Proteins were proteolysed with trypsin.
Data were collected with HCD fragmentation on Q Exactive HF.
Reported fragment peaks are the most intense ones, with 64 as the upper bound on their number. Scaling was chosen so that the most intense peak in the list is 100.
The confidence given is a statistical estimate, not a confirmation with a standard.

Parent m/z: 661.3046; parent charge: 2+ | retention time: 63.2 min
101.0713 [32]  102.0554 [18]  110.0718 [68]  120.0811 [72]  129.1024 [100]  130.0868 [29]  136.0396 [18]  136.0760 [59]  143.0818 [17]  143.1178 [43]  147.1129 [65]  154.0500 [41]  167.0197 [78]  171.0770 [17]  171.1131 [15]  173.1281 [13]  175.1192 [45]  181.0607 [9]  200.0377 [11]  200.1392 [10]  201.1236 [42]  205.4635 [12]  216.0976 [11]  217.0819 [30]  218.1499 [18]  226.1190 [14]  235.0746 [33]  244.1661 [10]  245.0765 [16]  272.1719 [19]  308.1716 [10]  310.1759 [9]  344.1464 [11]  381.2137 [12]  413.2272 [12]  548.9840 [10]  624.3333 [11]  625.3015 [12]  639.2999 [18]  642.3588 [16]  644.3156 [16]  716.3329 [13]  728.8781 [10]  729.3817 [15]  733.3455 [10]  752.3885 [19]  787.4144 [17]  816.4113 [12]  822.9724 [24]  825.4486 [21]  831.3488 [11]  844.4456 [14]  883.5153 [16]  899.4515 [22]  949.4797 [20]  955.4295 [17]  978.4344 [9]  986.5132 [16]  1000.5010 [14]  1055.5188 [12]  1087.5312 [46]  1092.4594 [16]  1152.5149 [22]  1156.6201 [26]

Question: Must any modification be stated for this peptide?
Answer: Yes, this peptide has oxidation on M2.

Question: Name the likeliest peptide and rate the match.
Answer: SM(+15.99)STFIEEAYK - confident

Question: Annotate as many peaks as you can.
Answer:
147.1129  y1
310.1759  y2
381.2137  y3
639.2999  y5
752.3885  y6
899.4515  y7
1000.5010  y8
1087.5312  y9
235.0746  b2
129.1024  y1-H2O
130.0868  y1-NH3
171.0770  b2-CH4SO
102.0554  Imm-E
120.0811  Imm-F
136.0760  Imm-Y